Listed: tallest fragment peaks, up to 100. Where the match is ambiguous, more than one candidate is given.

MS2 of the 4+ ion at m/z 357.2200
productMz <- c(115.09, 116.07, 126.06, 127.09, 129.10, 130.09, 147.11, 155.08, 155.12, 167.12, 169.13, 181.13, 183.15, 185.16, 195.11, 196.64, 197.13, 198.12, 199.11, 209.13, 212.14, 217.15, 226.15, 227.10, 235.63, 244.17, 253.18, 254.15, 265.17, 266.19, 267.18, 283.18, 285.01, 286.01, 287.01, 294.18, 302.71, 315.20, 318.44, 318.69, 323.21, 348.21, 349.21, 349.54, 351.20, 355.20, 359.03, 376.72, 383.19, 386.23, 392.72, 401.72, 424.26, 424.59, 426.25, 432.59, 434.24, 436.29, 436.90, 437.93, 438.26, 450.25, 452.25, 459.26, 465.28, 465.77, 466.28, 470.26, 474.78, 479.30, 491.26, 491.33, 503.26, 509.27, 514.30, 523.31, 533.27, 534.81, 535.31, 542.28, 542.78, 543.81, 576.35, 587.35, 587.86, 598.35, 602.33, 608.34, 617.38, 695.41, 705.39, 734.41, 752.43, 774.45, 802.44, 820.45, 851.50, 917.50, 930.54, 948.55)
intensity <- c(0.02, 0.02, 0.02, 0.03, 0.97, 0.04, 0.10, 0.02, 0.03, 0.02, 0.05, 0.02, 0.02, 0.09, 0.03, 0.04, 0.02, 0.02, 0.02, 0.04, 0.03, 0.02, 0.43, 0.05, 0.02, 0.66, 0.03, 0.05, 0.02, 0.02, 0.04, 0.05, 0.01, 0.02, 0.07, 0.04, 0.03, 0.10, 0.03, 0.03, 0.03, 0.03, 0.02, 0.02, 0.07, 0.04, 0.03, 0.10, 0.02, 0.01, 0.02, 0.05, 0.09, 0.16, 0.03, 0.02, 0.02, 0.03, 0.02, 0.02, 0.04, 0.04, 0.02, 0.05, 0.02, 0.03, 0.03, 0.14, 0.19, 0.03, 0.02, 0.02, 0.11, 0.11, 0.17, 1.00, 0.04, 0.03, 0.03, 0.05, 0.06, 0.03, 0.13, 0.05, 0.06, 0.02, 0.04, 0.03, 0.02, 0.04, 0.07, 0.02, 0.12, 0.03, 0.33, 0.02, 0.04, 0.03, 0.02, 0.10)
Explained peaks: 147.11 y_1 +K | 244.17 y_2 +P | 470.26 y_4 +PE | 235.63 y_4^2 | 598.35 y_5 +K | 695.41 y_6 +P | 348.21 y_6^2 | 752.43 y_7 +G | 376.72 y_7^2 | 851.50 y_8 +V | 426.25 y_8^2 | 948.55 y_9 +P | 474.78 y_9^2 | 523.31 y_10^2 +P | 349.21 y_10^3 | 587.35 y_11^2 +K | 294.18 y_11^4 | 424.26 y_12^3 +P | 318.44 y_12^4 | 129.10 y_1-H2O | 130.09 y_1-NH3 | 226.15 y_2-H2O | 355.20 y_3-H2O | 452.25 y_4-H2O | 930.54 y_9-H2O | 465.77 y_9-H2O^2 | 514.30 y_10-H2O^2 | 127.09 internal GP-CO | 155.08 internal GP | 167.12 internal PP-CO | 169.13 internal PV-CO | 195.11 internal PP | 197.13 internal PV | 199.11 internal PE-CO | 227.10 internal PE | 254.15 internal PVG | 283.18 internal GPK | 323.21 internal PKP | 351.20 internal PPVG | 479.30 internal PVGPK | 576.35 internal PKPPVG | 318.69 y_12^4 M+1 | 349.54 y_10^3 M+1 | 466.28 y_9-H2O^2 M+1 | 587.86 y_11^2 M+1
First choice: [+42.0106]-LPKPPVGPKPEPK, probable, 90%
Mass error: +8.2 ppm | Cleavages seen: 11 of 12

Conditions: Derived from Homo sapiens. Protein digestion was performed with trypsin. Fragment ions were generated by HCD.